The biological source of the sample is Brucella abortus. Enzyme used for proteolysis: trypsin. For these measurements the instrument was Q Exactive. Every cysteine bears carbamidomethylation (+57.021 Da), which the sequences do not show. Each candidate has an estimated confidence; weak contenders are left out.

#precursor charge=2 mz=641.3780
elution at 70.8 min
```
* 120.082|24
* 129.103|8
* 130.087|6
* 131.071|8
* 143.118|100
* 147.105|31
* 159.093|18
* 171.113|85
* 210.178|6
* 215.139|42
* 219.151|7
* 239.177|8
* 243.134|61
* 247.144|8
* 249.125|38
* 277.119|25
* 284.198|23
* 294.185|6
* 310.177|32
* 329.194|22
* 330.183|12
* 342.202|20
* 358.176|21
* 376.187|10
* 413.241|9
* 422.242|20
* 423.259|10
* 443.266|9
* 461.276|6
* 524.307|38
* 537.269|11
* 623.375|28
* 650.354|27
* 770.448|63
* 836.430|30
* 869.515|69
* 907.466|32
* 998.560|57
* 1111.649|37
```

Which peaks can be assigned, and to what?
120.082 (imm F) | 129.103 (y1-H2O) | 130.087 (y1-NH3) | 143.118 (a2) | 171.113 (b2) | 215.139 (internal TL) | 219.151 (internal VF-CO) | 243.134 (internal LE) | 247.144 (internal VF) | 284.198 (b3) | 310.177 (y2) | 342.202 (internal VLE) | 358.176 (internal EVF-H2O) | 376.187 (internal EVF) | 413.241 (b4) | 423.259 (y3) | 461.276 (internal FVTL) | 524.307 (y4) | 623.375 (y5) | 770.448 (y6) | 869.515 (y7) | 998.560 (y8) | 1111.649 (y9)

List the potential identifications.
AVLEVFVTLYK (confidence 99%)